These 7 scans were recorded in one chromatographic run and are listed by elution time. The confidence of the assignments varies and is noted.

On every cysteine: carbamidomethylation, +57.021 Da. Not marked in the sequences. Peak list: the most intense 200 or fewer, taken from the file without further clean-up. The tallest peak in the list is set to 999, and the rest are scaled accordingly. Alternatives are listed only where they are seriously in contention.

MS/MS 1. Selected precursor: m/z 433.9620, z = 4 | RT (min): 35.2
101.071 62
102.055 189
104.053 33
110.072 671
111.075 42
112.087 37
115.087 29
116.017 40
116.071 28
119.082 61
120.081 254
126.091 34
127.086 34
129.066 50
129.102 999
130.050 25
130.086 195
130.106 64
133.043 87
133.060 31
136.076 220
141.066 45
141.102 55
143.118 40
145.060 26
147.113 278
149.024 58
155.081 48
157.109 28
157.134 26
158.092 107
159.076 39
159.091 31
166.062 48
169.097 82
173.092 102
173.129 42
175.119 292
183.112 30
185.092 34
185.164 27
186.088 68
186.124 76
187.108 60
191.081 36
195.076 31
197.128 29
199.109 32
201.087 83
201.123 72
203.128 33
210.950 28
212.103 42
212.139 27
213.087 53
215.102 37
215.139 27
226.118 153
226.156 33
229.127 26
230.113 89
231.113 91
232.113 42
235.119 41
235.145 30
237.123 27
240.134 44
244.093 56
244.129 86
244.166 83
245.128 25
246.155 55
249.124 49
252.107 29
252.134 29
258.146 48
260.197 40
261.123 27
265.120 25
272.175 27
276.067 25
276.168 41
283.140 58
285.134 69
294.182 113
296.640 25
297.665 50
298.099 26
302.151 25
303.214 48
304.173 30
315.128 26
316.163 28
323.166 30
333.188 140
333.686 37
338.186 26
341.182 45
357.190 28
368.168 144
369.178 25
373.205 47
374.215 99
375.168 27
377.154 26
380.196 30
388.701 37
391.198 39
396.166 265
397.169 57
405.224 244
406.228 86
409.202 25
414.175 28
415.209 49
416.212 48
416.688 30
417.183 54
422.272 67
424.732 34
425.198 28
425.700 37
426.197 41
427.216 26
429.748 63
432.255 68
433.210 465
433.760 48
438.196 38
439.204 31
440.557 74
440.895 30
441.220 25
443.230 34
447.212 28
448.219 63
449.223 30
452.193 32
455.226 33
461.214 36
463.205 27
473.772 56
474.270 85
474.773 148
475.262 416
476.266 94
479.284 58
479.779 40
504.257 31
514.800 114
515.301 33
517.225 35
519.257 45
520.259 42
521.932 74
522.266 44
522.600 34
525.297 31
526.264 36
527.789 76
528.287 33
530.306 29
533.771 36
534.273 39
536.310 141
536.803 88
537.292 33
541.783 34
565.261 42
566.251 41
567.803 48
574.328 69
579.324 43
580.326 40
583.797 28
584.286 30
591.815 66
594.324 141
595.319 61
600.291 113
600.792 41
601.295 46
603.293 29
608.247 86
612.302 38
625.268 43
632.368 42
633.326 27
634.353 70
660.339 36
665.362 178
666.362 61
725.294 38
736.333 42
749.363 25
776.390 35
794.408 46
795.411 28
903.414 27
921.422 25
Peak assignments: y1-H2O at 129.102 | immonium H at 110.072 | y1 at 147.113 | b3-H2O at 396.166 | immonium F at 120.081 | y1-NH3 at 130.086 | a1 at 102.055 | y6 at 665.362 | y5 at 594.324 | y6^2 at 333.188 | y2 at 294.182 | b5-H2O at 608.247 | y12^3 at 440.557 | y3 at 422.272 | y1-H2O 13C at 130.106 | int GDKF at 448.219 | y6 13C at 666.362 | b3-H2O 13C at 397.169 | int AGD at 244.093 | y5^2 at 297.665 | a2 at 249.124 | y7 at 794.408 | int PDK at 341.182 | b6-H2O at 736.333 | immonium H 13C at 111.075 | int DKF at 391.198 | b7-H2O^2 at 425.700 | y7-H2O^2 at 388.701 | b8-H2O^2 at 461.214 | y12^2 at 660.339 | int PDKNA at 526.264 | y7-H2O at 776.390 | y3-NH3^2 at 203.128 | int PDKN at 455.226 | y12^3 13C at 440.895 | int GDKF 13C at 449.223 | y11-NH3^2 at 603.293 | b3 at 414.175 | y7 13C at 795.411 | int NAE at 315.128 | b8-H2O at 921.422
Leading candidate: EFHPDKNAEAGDKFK (prob. 95%)
Mods: none | Chemical formula: C77H113N21O25 | Cleavages seen: 7 of 14 | Source protein: Uncharacterized protein (DPMN_175636, A0A9D4IHF7)

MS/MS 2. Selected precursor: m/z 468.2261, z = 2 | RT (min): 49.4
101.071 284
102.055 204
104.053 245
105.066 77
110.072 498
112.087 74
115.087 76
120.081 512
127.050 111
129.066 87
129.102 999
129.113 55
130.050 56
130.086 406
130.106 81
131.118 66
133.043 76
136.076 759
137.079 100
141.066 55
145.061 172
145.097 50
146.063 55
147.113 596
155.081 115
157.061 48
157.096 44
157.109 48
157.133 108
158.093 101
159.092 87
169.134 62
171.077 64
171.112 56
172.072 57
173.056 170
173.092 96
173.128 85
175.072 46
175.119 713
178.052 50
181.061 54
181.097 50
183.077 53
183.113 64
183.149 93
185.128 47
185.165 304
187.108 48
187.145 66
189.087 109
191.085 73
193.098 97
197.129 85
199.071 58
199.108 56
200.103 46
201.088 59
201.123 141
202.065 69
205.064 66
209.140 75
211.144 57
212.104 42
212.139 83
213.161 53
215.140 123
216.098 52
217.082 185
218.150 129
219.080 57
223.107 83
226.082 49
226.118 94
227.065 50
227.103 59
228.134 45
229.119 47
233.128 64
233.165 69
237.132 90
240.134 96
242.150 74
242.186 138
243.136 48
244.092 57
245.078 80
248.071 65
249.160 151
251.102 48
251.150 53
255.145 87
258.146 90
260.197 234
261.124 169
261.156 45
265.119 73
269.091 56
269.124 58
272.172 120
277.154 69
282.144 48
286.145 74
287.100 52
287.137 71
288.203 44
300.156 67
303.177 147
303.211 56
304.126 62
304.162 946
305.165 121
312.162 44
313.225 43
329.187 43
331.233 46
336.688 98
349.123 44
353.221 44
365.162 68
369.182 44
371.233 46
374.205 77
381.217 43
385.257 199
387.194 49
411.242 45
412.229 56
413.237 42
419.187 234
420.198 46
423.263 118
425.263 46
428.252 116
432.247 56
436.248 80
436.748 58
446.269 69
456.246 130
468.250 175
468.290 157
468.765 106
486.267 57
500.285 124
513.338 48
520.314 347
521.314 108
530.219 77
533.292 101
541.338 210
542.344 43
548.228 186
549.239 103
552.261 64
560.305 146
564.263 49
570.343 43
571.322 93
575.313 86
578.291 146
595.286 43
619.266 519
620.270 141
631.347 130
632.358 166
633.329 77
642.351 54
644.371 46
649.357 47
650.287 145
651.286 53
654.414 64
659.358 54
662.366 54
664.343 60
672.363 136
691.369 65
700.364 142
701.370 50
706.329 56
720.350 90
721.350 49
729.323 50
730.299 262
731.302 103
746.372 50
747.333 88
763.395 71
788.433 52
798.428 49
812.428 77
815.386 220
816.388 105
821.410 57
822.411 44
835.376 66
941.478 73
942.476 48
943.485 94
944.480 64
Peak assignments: none made
Leading candidate: no reliable match

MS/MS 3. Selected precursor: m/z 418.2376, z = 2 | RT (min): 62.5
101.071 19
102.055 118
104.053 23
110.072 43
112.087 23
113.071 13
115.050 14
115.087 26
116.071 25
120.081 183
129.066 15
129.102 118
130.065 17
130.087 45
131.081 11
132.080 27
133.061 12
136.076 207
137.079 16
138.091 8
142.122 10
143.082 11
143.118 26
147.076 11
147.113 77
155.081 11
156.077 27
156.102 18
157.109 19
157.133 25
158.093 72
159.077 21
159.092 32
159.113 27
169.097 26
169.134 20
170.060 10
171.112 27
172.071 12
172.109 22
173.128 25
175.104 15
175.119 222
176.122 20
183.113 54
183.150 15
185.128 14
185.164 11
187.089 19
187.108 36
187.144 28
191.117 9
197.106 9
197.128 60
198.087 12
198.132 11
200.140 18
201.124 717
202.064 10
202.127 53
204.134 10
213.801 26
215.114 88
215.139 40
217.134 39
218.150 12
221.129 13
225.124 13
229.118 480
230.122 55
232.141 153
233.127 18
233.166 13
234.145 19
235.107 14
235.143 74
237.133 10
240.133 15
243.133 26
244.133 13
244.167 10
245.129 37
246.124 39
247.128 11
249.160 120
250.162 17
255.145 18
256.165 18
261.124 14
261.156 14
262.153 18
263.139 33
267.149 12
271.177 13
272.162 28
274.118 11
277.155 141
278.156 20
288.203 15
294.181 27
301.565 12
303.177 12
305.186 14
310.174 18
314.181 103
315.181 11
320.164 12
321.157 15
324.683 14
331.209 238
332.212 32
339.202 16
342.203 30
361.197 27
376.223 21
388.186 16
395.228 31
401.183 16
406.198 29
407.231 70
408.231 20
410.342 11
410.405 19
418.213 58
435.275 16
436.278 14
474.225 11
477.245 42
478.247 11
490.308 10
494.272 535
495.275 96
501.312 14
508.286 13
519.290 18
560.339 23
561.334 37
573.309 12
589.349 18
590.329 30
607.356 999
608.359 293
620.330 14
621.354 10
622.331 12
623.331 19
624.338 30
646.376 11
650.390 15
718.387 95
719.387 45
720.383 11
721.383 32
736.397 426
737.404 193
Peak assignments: y5 at 607.356 | a2 at 201.124 | y4 at 494.272 | b2 at 229.118 | y6 at 736.397 | y5 13C at 608.359 | y3 at 331.209 | y1 at 175.119 | immonium Y at 136.076 | y6 13C at 737.404 | y2 at 232.141 | int IY at 277.155 | int IY-CO at 249.160 | immonium E at 102.055 | y3-NH3 at 314.181 | y4 13C at 495.275 | y6-H2O at 718.387 | y2-NH3 at 215.114 | int YV-CO at 235.143 | y1-NH3 at 158.093 | b2 13C at 230.122 | a2 13C at 202.127 | y6-H2O 13C at 719.387 | y4-NH3 at 477.245 | int EI-CO at 215.139 | int YV at 263.139 | y3 13C at 332.212 | y5-NH3 at 590.329 | b3 at 342.203 | int EIY at 406.198 | int EI at 243.133 | immonium R-NH3 at 112.087 | int IYV at 376.223 | y1 13C at 176.122 | int IY 13C at 278.156 | y1-H2O at 157.109 | int IY-CO 13C at 250.162 | immonium Y 13C at 137.079 | int EIY-H2O at 388.186 | int EI-H2O at 225.124 | y4-NH3 13C at 478.247
Leading candidate: VEIYVGR (prob. 95%)
Mods: none | Chemical formula: C38H62N10O11 | Cleavages seen: 6 of 6 | Source protein: Inositol 2-dehydrogenase (DPMN_130661, A0A9D4JZC6)

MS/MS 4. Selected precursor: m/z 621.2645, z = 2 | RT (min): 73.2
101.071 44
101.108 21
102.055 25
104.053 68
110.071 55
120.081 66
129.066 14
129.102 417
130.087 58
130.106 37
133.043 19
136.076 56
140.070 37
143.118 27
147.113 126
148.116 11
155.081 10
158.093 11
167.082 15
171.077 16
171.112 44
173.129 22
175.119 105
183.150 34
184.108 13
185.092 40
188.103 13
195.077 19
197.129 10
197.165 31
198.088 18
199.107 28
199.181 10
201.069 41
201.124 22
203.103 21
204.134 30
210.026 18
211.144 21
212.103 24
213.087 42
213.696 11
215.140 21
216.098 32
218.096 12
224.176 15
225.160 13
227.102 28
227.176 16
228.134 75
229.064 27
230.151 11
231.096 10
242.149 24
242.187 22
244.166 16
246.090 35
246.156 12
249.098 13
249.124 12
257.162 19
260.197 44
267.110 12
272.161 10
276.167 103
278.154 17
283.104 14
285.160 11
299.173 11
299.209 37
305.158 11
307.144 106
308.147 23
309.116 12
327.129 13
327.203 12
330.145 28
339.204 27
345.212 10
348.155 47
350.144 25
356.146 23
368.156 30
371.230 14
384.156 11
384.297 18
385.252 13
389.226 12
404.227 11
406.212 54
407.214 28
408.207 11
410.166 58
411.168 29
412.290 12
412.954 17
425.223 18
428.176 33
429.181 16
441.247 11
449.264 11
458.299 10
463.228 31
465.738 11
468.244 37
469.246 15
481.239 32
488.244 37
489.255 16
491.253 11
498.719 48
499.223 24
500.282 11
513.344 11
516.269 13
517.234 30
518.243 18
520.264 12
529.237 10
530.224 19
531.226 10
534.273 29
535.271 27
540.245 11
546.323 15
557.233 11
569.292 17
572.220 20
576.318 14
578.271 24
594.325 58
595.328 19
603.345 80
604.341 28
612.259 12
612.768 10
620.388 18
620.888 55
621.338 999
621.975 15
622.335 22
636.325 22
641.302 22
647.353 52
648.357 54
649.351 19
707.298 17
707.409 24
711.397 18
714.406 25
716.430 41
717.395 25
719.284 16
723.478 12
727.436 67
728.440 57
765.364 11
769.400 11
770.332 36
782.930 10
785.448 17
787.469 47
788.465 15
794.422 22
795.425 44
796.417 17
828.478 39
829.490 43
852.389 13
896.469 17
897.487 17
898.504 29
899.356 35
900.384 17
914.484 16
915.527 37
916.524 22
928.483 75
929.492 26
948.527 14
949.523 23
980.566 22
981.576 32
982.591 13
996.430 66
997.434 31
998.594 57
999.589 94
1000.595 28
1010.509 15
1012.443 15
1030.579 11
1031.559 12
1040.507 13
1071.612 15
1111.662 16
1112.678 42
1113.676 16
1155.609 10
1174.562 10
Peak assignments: y1-H2O at 129.102 | y1 at 147.113 | immonium M at 104.053 | immonium F at 120.081 | y8 at 996.430 | y1-NH3 at 130.087 | y8^2 at 498.719 | y1-H2O 13C at 130.106 | y6 at 770.332 | b2 at 246.090 | y8 13C at 997.434 | b2-NH3 at 229.064 | immonium E at 102.055 | y8^2 13C at 499.223 | y5 at 641.302 | immonium K at 101.108 | y3 at 425.223 | y2 at 278.154 | a2 at 218.096 | precursor-H2O^2 at 612.259 | y4 at 540.245 | y1 13C at 148.116
Leading candidate: MNPEETDFMK (prob. 90%)
Mods: none | Chemical formula: C52H80N12O19S2 | Cleavages seen: 7 of 9 | Source protein: Protein NDRG3 (DPMN_126267, A0A9D4GVE0)

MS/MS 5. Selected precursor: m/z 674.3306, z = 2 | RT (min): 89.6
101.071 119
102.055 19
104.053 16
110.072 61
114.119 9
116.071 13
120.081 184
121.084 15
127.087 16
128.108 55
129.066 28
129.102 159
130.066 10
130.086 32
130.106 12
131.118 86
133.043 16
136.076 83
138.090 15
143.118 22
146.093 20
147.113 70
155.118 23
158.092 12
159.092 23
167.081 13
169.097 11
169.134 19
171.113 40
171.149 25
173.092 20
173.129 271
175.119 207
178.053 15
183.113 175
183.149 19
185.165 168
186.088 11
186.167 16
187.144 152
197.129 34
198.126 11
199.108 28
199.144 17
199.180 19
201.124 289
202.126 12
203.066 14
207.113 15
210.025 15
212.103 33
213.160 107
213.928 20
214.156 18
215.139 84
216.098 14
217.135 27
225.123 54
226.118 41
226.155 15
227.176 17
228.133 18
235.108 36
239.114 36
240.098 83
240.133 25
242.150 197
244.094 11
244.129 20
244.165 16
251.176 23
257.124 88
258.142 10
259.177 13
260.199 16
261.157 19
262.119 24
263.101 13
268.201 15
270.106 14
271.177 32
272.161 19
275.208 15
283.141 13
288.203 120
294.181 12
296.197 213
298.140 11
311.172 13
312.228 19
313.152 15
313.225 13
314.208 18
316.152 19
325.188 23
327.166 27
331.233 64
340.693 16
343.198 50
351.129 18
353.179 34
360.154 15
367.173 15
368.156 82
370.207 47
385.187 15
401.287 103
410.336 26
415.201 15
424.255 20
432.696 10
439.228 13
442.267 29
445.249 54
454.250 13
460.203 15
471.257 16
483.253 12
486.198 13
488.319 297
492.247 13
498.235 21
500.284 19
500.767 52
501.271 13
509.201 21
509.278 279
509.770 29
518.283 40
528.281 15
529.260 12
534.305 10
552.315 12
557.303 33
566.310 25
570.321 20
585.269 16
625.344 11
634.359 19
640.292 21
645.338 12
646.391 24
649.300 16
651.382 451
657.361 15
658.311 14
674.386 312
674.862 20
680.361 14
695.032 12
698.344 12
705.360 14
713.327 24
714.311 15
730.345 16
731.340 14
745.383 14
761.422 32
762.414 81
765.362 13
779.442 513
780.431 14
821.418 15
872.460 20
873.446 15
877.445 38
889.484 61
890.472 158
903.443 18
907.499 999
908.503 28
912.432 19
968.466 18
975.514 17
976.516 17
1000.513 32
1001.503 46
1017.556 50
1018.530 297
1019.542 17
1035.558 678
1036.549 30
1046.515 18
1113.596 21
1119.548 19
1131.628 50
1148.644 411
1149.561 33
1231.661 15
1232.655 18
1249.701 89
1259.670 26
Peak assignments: none made
Leading candidate: no reliable match

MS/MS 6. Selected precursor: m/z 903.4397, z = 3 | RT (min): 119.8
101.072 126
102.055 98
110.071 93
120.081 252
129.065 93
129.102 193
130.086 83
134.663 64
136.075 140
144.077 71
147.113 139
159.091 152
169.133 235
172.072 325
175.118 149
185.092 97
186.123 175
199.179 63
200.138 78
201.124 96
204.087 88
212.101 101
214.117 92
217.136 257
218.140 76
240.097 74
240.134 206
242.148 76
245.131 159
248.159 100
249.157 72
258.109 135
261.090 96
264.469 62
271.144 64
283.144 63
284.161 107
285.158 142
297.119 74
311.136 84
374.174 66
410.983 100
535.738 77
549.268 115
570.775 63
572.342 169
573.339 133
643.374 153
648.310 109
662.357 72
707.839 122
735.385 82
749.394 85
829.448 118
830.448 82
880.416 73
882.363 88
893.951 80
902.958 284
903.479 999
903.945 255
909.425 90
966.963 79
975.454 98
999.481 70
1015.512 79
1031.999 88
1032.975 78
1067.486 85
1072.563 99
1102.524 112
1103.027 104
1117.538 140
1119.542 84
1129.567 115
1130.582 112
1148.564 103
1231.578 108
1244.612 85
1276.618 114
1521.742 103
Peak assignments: none made
Leading candidate: unknown

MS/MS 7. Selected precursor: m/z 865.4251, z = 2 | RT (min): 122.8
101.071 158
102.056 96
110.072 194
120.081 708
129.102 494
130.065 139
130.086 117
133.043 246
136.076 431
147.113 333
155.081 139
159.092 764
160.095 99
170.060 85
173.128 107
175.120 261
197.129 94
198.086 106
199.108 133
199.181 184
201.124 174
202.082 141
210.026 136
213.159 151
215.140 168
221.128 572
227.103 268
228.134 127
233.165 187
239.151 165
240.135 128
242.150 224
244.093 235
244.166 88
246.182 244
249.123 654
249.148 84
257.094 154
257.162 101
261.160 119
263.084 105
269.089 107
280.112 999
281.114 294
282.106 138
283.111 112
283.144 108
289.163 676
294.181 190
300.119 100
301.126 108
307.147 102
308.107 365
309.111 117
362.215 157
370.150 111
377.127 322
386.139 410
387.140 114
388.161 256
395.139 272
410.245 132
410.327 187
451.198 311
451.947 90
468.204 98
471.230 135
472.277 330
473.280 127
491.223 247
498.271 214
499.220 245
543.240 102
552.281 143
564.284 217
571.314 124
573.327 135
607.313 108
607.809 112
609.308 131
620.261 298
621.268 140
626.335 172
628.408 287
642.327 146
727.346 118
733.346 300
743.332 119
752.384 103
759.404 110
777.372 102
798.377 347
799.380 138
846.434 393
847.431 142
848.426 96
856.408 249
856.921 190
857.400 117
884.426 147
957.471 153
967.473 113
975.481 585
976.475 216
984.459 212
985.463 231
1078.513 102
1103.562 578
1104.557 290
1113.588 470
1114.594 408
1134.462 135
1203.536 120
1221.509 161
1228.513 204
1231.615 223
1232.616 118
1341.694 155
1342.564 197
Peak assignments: none made
Leading candidate: none found

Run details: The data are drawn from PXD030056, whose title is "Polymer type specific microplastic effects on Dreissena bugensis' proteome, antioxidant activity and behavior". Biological source: Dreissena rostriformis bugensis. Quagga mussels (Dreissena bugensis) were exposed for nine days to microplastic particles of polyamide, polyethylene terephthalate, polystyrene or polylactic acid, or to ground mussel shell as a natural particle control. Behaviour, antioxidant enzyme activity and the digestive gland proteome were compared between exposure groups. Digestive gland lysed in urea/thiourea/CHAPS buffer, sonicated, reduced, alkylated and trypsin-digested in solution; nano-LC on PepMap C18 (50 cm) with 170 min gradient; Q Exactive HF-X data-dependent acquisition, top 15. Recorded for this sample: material: digestive gland. Digestion was done with trypsin. Spectra from Q Exactive HF-X.